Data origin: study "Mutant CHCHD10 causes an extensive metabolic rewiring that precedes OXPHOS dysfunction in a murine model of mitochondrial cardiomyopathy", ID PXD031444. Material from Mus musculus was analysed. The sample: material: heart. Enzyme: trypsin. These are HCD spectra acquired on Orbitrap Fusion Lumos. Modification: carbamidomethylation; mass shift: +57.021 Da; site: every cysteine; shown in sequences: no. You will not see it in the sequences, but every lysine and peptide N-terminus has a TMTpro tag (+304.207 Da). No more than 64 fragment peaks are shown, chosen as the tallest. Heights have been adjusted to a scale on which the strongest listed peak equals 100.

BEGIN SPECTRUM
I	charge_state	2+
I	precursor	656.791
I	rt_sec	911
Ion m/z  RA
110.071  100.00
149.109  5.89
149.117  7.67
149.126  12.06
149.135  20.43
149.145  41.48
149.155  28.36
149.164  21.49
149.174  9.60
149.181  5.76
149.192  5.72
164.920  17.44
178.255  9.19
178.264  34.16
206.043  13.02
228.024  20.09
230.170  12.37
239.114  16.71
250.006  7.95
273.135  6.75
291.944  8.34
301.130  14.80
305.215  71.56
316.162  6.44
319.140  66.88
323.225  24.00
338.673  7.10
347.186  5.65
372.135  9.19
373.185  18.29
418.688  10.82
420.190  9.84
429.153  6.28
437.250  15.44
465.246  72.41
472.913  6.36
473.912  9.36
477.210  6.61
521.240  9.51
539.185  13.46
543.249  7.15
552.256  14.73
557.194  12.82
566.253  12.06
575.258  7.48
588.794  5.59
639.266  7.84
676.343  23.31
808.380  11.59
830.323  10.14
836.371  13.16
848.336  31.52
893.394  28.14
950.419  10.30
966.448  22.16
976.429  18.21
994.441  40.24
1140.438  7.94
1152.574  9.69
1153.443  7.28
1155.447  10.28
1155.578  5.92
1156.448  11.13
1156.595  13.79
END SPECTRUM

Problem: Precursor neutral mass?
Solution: Subtract 1.00728 from the m/z and multiply the result by 2: 1311.567 Da.

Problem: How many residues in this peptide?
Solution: 8 residues.

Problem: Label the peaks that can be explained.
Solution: 110.071 -> H immonium, 301.130 -> y2-H2O, 305.215 -> intact tag, 319.140 -> y2, 372.135 -> PNC internal, 420.190 -> y3, 429.153 -> PNCG internal, 437.250 -> a1, 465.246 -> b1, 477.210 -> y4, 566.253 -> b7^2, 676.343 -> b3, 808.380 -> a4, 830.323 -> y7-H2O, 836.371 -> b4, 848.336 -> y7, 893.394 -> b5, 966.448 -> a6, 976.429 -> b6-H2O, 994.441 -> b6

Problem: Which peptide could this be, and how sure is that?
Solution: CPNCGTHY - 0.99

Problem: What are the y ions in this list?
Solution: y2, y3, y4 and y7.

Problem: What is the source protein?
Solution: Cytochrome c oxidase subunit 5B, mitochondrial (Cox5b, P19536), residues 112 to 119; number of other genes with the same peptide: 1.